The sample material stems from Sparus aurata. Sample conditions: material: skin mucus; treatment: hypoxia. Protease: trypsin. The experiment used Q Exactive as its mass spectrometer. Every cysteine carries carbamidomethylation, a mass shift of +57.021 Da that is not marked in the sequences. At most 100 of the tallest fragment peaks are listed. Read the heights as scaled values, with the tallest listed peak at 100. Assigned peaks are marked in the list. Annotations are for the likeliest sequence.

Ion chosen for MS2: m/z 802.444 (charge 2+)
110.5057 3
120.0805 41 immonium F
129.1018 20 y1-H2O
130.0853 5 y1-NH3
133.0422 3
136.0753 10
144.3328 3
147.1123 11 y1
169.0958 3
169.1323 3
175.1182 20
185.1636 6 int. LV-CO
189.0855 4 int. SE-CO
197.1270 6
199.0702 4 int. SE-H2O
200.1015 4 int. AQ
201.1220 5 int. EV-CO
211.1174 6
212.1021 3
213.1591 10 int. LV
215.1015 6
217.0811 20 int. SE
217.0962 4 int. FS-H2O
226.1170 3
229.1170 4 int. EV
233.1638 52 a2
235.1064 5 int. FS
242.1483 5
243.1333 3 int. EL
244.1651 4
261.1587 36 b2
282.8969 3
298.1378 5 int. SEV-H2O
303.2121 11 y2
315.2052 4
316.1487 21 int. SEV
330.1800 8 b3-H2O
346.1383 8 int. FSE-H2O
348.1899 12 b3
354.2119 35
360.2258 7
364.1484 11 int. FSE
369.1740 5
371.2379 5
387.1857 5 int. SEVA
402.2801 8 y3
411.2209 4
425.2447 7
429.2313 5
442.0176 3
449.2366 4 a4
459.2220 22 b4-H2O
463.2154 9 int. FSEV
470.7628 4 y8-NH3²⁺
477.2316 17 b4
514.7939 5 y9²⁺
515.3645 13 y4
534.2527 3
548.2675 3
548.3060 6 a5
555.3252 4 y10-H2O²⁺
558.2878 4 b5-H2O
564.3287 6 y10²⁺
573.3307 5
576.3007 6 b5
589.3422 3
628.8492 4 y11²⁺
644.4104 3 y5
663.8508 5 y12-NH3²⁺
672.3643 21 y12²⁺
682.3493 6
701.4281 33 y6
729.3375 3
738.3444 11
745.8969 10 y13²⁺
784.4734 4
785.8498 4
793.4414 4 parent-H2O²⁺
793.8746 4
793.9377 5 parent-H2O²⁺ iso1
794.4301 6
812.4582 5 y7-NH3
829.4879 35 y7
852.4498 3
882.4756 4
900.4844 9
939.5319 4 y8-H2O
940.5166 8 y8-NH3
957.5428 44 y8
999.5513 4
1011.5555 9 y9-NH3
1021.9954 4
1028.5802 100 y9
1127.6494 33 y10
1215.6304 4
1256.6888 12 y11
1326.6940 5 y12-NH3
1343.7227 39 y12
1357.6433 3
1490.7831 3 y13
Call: LFSEVAQQGELVRK (prob. 99%)
PTMs: none
Elemental formula: C71H118N20O22
Share of listed intensity explained: 77%
Protein: Bifunctional glutamate/proline--tRNA ligase (EPRS1, A0A671YUF6)
Protein's organism: Sparus aurata
Measured neutral mass: 1602.873 Da
Order taken from the database: none